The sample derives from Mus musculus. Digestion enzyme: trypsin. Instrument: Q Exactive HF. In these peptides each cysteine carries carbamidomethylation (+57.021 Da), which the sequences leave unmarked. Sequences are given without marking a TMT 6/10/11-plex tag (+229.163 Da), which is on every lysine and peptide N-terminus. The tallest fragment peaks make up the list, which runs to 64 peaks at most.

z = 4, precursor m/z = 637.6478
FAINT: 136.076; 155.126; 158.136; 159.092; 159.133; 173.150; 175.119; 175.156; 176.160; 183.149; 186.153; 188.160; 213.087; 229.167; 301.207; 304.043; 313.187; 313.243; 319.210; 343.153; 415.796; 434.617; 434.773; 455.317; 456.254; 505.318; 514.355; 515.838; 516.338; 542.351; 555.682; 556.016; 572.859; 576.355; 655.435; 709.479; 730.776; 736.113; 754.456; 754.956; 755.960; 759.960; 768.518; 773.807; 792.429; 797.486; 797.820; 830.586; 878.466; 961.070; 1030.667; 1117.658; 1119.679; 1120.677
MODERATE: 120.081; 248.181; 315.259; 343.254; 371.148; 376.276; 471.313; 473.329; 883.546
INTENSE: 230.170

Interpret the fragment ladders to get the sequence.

Taking the precursor at m/z 637.6478 with its charge of 4+, we get a neutral mass of 2546.562 Da.

From the C-terminus, the y series, with water plus one proton (19.018) as its origin:
y1 376.276: +357.258 = K(+229.16)
y2 473.329: +97.053 = P
y3 830.586: +357.257 = K(+229.16)
y5 1030.667: +200.081 = a gap that could be A + E
Difference between MH+ and the last y ion: 1516.90 = residues left unassigned

The b ladder begins at 1.007 (a proton) and is read from the N-terminus:
b1 343.254: +342.247 = L/I with the terminal +229.16
b2 471.313: +128.059 = Q
b3 542.351: +71.038 = A
b4 655.435: +113.084 = L/I
b5 768.518: +113.083 = L/I
b6 883.546: +115.028 = D

b 883.546 plus y 1030.667 differs from the neutral mass plus two protons by 634.36 = residues left unassigned

From these steps alone: LQALLD[634.36 Da][200.081 Da]KPK. Each L may be isoleucine.

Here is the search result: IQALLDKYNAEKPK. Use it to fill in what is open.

634.36: K(tmt)YN, 634.364 by calculation
200.081: AE, 200.080 by calculation
Calculated mass 2546.561 Da; observed 2546.562 Da.

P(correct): 99%
Peak assignments: 230.170 tag ion, 473.329 y2, 376.276 y1, 343.254 b1, 315.259 a1, 471.313 b2, 883.546 b6, 542.351 b3, 655.435 b4, 136.076 immonium Y, 455.317 y2-H2O, 768.518 b5, 514.355 a3, 830.586 y3, 555.682 y8^3+, 415.796 y3^2+, 1030.667 y5, 313.187 internal-QAL, 572.859 y6^2+, 516.338 y5^2+ isotope, 515.838 y5^2+